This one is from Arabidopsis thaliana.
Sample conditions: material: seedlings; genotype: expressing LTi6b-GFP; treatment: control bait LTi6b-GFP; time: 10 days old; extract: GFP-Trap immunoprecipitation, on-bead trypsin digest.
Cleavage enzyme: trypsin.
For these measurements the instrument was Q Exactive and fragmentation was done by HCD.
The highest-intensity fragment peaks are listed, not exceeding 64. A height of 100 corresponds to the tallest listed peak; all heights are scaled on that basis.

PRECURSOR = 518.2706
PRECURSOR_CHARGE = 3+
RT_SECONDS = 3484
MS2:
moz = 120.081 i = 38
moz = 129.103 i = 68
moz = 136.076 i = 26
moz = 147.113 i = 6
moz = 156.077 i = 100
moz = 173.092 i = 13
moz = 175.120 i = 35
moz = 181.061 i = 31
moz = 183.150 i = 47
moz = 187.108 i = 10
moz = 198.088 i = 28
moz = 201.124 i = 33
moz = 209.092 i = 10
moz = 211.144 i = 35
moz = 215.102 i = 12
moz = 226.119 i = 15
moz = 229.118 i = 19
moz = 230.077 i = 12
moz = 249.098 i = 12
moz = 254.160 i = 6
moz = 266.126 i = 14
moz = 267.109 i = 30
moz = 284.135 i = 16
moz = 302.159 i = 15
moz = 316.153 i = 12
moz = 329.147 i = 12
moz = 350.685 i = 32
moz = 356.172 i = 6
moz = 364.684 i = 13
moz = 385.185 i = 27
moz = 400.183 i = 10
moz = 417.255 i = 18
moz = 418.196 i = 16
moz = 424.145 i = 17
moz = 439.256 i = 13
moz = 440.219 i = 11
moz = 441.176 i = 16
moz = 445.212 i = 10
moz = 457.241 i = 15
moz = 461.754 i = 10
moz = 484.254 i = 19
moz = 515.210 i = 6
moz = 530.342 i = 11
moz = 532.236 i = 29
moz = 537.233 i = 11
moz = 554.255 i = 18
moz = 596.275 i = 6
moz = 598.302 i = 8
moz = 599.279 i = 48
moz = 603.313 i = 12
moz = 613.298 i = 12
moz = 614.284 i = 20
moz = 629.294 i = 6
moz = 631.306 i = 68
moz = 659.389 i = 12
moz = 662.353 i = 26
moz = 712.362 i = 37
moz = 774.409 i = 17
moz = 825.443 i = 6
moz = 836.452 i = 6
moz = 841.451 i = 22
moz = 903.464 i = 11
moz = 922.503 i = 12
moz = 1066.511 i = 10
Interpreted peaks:
- 156.077: y1
- 284.135: y2
- 385.185: y3
- 484.254: y4
- 599.279: y5
- 712.362: y6
- 825.443: y7
- 922.503: y8
- 461.754: y8++
- 418.196: b4
- 532.236: b5
- 631.306: b6
- 316.153: b6++
- 364.684: b7++
- 841.451: b8
- 266.126: y2-H2O
- 267.109: y2-NH3
- 400.183: b4-H2O
- 515.210: b5-NH3
- 613.298: b6-H2O
- 614.284: b6-NH3
- 356.172: b7-NH3++
- 603.313: a6
- 329.147: int(DNV)
- 439.256: int(PLID)
- 457.241: int(KDNV)
Proposed peptides:
1. SSKDNVPLIDVTQH	near certain
Theoretical neutral mass: 1551.7893 Da | Intensity explained: 45% | Backbone bonds with an ion: 10 of 13 | Protein match: Large ribosomal subunit protein uL15y (RPL27AB, Q9LR33) | Residues: 90-103 | Observed mass: 1551.790 Da | Stretches of unproven order: S1-D4